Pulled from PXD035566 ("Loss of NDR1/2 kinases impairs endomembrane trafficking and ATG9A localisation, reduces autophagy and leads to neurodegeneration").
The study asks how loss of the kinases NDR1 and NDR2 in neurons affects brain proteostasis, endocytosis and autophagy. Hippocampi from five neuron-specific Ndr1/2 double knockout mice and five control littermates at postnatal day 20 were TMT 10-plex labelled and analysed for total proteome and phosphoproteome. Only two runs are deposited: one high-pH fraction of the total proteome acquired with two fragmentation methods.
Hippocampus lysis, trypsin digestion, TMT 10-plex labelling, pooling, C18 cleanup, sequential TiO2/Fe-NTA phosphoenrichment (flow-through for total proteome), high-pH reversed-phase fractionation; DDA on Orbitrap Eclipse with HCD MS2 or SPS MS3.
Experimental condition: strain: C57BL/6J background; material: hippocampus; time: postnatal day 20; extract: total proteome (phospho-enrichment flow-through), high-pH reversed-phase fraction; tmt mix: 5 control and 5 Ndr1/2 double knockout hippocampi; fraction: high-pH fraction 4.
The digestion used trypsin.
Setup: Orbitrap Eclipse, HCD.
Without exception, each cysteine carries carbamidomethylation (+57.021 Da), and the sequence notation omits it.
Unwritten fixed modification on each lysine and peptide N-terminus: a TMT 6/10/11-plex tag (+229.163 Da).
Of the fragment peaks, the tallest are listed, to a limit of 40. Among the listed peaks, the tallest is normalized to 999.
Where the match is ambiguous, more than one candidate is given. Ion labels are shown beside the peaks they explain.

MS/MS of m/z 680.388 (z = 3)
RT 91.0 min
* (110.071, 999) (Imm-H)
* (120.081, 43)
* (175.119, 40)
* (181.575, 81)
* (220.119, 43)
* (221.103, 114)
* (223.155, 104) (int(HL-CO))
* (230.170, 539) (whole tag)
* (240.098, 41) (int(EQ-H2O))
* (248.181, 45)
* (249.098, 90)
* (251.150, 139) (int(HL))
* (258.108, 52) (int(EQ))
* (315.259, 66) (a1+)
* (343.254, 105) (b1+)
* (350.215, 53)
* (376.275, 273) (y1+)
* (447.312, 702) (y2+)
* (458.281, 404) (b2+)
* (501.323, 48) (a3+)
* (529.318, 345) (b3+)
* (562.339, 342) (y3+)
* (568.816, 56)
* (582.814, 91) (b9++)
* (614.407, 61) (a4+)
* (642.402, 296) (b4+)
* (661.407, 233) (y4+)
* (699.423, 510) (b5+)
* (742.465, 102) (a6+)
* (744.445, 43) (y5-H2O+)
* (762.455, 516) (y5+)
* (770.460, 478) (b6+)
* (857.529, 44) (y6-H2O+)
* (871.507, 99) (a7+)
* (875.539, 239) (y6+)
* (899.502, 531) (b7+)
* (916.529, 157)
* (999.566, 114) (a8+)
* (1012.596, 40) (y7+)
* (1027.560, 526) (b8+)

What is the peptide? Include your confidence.
LDALGAEQHLTVDAK
Confidence: confident

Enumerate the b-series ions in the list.
b1, b2, b3, b4, b5, b6, b7, b8 and b9.